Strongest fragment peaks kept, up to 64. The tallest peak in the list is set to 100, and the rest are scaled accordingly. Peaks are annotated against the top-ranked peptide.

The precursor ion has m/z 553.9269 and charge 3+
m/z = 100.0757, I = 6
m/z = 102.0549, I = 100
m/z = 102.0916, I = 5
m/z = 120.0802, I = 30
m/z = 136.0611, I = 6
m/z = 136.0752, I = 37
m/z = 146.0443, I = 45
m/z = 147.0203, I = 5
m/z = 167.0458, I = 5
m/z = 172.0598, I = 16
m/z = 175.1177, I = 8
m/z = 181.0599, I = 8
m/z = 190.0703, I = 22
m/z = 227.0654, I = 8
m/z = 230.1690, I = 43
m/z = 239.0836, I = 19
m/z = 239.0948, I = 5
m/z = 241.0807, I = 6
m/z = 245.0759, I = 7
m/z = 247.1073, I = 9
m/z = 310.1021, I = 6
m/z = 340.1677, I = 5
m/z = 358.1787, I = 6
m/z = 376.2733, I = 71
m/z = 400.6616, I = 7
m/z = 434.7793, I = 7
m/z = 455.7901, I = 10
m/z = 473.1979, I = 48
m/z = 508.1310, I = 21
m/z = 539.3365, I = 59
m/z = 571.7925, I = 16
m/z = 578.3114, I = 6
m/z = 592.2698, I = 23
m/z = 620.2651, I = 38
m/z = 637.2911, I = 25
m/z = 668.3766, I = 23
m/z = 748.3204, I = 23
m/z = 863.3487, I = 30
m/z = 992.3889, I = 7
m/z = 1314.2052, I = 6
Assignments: 102.05 (Imm-E) | 120.08 (Imm-F) | 136.08 (Imm-Y) | 227.07 (int(DE-H2O)) | 230.17 (intact tag) | 245.08 (int(DE)) | 376.27 (y1) | 473.20 (b1) | 539.34 (y2) | 592.27 (a2) | 620.27 (b2) | 668.38 (y3) | 748.32 (b3) | 863.35 (b4) | 992.39 (b5)
Hits: {"(tmt)-Y(ph)FQDEEYK(tmt)": "almost certain"}
Mods: a TMT 6/10/11-plex tag on the N-terminus, phosphorylation on Y1 and a TMT 6/10/11-plex tag on K8
Elemental formula: C68[13C]8H109N12[15N]2O25P
Precursor error: -2.8 ppm
Backbone bonds with an ion: 7 of 7
Protein match: Synaptic vesicle glycoprotein 2B (Sv2b, Q8BG39)
Species: Mus musculus
Order not shown by the fragments: none

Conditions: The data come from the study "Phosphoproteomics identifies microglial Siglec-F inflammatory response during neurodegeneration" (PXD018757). Sample origin: Mus musculus. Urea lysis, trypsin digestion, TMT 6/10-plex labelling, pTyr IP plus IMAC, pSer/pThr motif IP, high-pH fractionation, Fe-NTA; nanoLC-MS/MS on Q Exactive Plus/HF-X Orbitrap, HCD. The peptides result from digestion with trypsin. Fragmentation mode: HCD.